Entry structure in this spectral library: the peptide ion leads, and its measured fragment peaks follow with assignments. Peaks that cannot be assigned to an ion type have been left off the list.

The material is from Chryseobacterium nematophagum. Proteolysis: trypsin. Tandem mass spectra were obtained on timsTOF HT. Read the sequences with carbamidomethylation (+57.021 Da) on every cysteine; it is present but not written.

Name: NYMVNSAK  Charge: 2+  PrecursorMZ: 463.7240
250.121	116	a2
305.179	98	y3
402.199	68	y4-NH3
409.154	66	b3
419.224	256	y4
518.293	559	y5
649.334	999	y6
812.398	120	y7
Confidence: very strong, 99%

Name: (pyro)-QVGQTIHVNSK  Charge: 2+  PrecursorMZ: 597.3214
348.188	199	y3
350.218	32	int IHV
396.189	76	b4
438.212	41	int HVNS
447.257	173	y4
451.267	32	int TIHV
479.223	162	b5-H2O
480.206	43	b5-NH3
497.238	144	b5
566.301	60	y5-H2O
584.314	617	y5
588.310	186	prec-H2O²⁺
592.309	90	b6-H2O
697.397	290	y6
719.383	53	a7
730.357	67	b7-NH3
747.379	172	b7
780.435	40	y7-H2O
798.448	372	y7
846.447	82	b8
909.475	41	y8-NH3
926.505	54	y8
943.461	37	b9-NH3
960.490	106	b9
965.512	48	y9-H2O
983.529	140	y9
1193.630	999	prec
Confidence: very strong, 99%

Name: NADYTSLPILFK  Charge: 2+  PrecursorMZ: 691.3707
284.088	50	b3-NH3
294.182	63	y2
301.114	163	b3
407.265	127	y3
436.184	56	a4
464.178	104	b4
471.297	35	int PILF
520.351	33	y4
547.210	51	b5-H2O
548.199	54	b5-NH3
565.225	96	b5
617.403	868	y5
634.242	52	b6-H2O
682.370	81	prec-H2O²⁺
730.486	191	y6
747.334	40	b7-H2O
765.345	40	b7
817.519	845	y7
900.556	34	y8-H2O
918.566	999	y8
1081.629	530	y9
1178.646	85	y10-H2O
1196.658	601	y10
1267.693	32	y11
1381.730	42	prec
Confidence: very strong, 99%